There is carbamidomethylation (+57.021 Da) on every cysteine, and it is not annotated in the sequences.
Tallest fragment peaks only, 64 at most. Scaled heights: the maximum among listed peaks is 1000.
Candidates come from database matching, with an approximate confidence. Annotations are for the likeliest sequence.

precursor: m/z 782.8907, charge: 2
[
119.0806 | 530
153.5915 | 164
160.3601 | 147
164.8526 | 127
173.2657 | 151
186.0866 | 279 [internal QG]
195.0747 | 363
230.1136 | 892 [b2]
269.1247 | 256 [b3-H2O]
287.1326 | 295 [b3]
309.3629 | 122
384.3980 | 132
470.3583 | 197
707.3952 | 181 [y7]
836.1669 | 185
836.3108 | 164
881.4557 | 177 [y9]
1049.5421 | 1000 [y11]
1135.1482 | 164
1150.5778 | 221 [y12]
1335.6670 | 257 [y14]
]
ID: TQGQTPASSSSSSLVK, probability 0.90
Modified residues: none
Elemental formula: C63H109N19O27
Monoisotopic mass: 1563.7740 Da
Precursor error: -4.6 ppm
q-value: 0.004
Protein's organism: Nitrospira moscoviensis
Precursor neutral mass: 1563.767 Da
Residues the ladder does not order: T1-Q2, P6-A7, S10-K16

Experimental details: The sample analysed here came from Nitrospira moscoviensis. Sample details: run type: fraction series; strain: M-1; genome: NZ_CP011801.1; material: cells; medium: NOB mineral salts medium with nitrite; setting: membrane bioreactor, steady state; extract: soluble protein fraction, high pH reversed-phase fractionated; fraction: high pH fraction 8. Proteolysis was carried out with trypsin. Source instrument: Q Exactive.